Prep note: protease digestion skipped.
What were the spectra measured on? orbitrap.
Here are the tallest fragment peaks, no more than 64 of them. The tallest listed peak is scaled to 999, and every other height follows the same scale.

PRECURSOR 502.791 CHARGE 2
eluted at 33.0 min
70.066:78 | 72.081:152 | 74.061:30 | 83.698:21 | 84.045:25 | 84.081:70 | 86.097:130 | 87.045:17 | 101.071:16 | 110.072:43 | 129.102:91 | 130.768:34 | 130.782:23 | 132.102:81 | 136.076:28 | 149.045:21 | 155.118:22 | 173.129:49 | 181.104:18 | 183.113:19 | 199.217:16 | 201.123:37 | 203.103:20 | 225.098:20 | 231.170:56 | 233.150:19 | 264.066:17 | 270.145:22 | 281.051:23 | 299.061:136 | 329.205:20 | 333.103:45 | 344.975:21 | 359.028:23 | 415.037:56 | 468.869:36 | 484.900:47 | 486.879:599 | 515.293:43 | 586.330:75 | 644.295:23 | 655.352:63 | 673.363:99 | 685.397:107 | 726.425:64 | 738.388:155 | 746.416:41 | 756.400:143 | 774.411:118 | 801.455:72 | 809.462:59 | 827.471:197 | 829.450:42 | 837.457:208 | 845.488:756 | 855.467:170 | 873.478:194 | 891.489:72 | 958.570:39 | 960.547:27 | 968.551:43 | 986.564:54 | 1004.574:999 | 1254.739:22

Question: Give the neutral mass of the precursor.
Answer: 1003.567 Da, which is the difference m/z − 1.00728 multiplied by 2.

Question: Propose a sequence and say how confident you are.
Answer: TREKASTVL - secure, 99%

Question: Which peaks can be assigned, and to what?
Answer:
132.102 → y1
231.170 → y2
515.293 → b4
586.330 → b5
673.363 → b6
774.411 → b7
873.478 → b8
655.352 → b6-H2O
756.400 → b7-H2O
855.467 → b8-H2O
74.061 → a1
746.416 → a7
845.488 → a8
1004.574 → precursor
72.081 → imm. V
84.045 → imm. E-H2O
84.081 → imm. K-NH3
86.097 → imm. L/I

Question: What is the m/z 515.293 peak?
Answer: The m/z 515.293 peak is b4, meaning the first 4 residues (TREK), charge 1+.